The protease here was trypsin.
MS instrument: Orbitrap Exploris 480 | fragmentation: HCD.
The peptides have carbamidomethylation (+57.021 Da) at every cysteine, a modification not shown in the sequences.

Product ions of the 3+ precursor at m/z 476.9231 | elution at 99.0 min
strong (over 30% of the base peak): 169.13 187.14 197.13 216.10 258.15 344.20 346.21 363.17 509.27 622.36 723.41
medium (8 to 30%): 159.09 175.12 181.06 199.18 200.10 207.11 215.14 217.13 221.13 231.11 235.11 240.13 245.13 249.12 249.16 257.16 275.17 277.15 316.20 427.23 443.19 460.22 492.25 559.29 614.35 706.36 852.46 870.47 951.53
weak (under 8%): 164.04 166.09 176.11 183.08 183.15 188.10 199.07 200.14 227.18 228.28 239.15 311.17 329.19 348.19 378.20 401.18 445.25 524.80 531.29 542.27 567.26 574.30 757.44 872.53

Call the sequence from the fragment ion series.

The precursor, m/z 476.9231 with charge state 3+, has neutral mass 1427.747 Da.

y series, reading in from the C-terminus, initial value water plus a proton (19.018):
y2 275.17: +256.15 = a mass that would fit K + Q
y3 346.21: +71.04 = A
y4 509.27: +163.06 = Y
y5 622.36: +113.09 = L/I
y6 723.41: +101.05 = T
y7 870.47: +147.06 = F
Interval from the last y ion to the full peptide (MH+): 558.28 = an unassigned stretch

b series, reading in from the N-terminus, initial value a proton (1.007):
b2 216.10: +215.09 = a mass that would fit N + T, or Q + S
b3 363.17: +147.07 = F
b4 460.22: +97.05 = P
b5 559.29: +99.07 = V
b6 706.36: +147.07 = F

These singly charged ions give only part of the sequence: (215.09 Da)FPVFTLYA(256.15 Da). Any L could be I.

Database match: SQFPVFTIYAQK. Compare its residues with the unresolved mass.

The gap of 215.09 is SQ, calculated 215.091.
The gap of 256.15 is QK, calculated 256.154.
Whole peptide: calculated 1427.745 Da, measured 1427.747.

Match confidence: 0.99
Identified fragments:
  169.13 internal PV-CO
  187.14 internal TI-CO
  188.10 a2
  197.13 internal PV
  199.07 b2-NH3
  200.10 internal AQ
  207.11 internal YA-CO
  215.14 internal TI
  216.10 b2
  217.13 internal FP-CO
  221.13 internal FT-CO
  231.11 internal FT-H2O
  235.11 internal YA
  245.13 internal FP
  249.12 internal FT
  249.16 internal IY-CO
  257.16 y2-H2O
  258.15 y2-NH3
  275.17 y2
  277.15 internal IY
  329.19 y3-NH3
  344.20 internal FPV
  346.21 y3
  348.19 internal VFT
  363.17 b3
  378.20 internal TIY
  443.19 b4-NH3
  445.25 internal PVFT
  460.22 b4
  492.25 y4-NH3
  509.27 y4
  524.80 y9-H2O++
  531.29 a5
  559.29 b5
  622.36 y5
  706.36 b6
  723.41 y6
  852.46 y7-H2O
  870.47 y7
  951.53 y8-H2O